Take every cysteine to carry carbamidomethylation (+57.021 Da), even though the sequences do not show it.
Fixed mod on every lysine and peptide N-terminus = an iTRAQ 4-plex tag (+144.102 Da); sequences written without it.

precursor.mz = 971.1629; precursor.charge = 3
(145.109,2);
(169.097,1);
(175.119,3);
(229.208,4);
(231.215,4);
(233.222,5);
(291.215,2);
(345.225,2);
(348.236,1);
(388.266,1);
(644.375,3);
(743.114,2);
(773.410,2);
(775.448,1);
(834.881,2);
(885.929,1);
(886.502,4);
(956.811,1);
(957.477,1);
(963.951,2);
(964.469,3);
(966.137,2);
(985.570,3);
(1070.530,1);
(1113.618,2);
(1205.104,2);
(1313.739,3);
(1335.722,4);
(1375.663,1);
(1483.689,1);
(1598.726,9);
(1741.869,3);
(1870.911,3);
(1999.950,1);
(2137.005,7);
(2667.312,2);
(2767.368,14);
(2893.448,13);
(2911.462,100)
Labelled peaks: 175.12: y1; 345.23: y3; 644.38: y6; 773.41: y7; 886.50: y8; 985.57: y9; 1113.62: y10; 1313.74: y12; 1741.87: y16; 1870.91: y17; 1999.95: y18; 2137.01: y19; 1205.10: y20++; 775.45: b4; 1598.73: b11; 963.95: b14++; 834.88: b12-NH3++; 2911.46: p; 145.11: tag ion
Proposed sequence: TEQKHEEYGADSIQVLEGLEAVR + a sodium ion in place of a proton (+21.982 Da) (site open)
Confidence: high
Protein's organism: Neisseria gonorrhoeae

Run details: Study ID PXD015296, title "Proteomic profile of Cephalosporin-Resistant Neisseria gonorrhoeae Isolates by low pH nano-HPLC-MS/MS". Sample origin: Neisseria gonorrhoeae. Conditions of this sample: material: cells; medium: GC agar; time: 20 h growth; extract: whole-cell lysate, tryptic peptides; itraq channels: reference strain ATCC 49226 (114) and three cephalosporin-resistant clinical isolates (115, 116, 117). Cleaved with trypsin. Instrument | Q Exactive.